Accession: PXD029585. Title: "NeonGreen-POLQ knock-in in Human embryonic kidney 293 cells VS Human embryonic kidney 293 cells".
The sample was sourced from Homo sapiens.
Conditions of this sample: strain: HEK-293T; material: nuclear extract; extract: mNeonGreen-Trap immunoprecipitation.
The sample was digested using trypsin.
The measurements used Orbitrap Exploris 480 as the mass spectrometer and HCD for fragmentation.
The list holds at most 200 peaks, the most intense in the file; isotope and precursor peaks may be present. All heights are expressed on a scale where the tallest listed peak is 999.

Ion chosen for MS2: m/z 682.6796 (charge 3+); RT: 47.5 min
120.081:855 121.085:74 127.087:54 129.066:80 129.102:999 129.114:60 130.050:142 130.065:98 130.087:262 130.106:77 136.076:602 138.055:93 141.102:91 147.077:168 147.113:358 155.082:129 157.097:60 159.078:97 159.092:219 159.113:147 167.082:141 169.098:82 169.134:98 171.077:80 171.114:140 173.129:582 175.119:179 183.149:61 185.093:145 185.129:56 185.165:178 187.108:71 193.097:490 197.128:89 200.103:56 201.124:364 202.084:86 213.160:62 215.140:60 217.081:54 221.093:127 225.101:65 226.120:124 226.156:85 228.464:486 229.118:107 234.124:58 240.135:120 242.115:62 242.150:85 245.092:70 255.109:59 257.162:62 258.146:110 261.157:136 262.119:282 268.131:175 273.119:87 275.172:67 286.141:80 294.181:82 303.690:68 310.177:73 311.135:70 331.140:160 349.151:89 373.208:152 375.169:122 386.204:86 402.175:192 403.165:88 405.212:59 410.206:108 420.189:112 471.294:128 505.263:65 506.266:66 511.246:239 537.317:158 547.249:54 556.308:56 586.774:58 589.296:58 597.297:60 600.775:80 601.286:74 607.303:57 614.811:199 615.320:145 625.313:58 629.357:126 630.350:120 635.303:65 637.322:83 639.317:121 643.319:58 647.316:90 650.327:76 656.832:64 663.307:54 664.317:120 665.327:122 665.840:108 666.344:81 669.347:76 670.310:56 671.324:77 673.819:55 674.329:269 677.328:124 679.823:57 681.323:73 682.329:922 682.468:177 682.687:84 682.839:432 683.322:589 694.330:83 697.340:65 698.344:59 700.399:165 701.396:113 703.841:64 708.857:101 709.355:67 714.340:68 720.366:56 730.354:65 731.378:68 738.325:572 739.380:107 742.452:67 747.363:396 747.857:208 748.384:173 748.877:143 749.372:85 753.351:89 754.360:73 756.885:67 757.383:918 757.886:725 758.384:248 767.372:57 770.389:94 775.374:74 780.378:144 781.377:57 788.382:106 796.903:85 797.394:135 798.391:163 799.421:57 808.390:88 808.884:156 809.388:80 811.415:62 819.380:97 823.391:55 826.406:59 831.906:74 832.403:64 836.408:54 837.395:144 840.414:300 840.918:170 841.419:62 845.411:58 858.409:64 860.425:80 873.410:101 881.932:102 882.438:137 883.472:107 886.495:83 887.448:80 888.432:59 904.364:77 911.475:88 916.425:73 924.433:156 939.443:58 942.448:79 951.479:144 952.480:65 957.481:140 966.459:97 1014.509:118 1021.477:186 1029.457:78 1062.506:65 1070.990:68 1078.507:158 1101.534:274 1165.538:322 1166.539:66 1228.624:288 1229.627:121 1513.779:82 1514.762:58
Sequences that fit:
- FNSAIPSTPSIRPN(deam)GTSGNK (0.35)
Measured neutral mass: 2045.017 Da
What each peak is:
120.08: immonium F
121.09: immonium F isotope
129.10: y1-H2O
129.11: immonium R
130.09: y1-NH3
147.11: y1
234.12: a2
245.09: b2-NH3
255.11: NSA-H2O internal
261.16: y2
262.12: b2
268.13: PST-H2O internal
273.12: NSA internal
286.14: PST internal
331.14: b3-H2O
349.15: b3
386.20: NSAI internal
402.18: b4-H2O
403.17: b4-NH3
405.21: y4
420.19: b4
614.81: y12++
656.83: y13-NH3++
708.86: y14++
709.36: y14++ isotope
748.38: y15-H2O++
748.88: y15-NH3++
749.37: y15-NH3++ isotope
757.38: y15++
757.89: y15++ isotope
758.38: y15++ 2nd isotope
1228.62: y12
1229.63: y12 isotope
1513.78: y15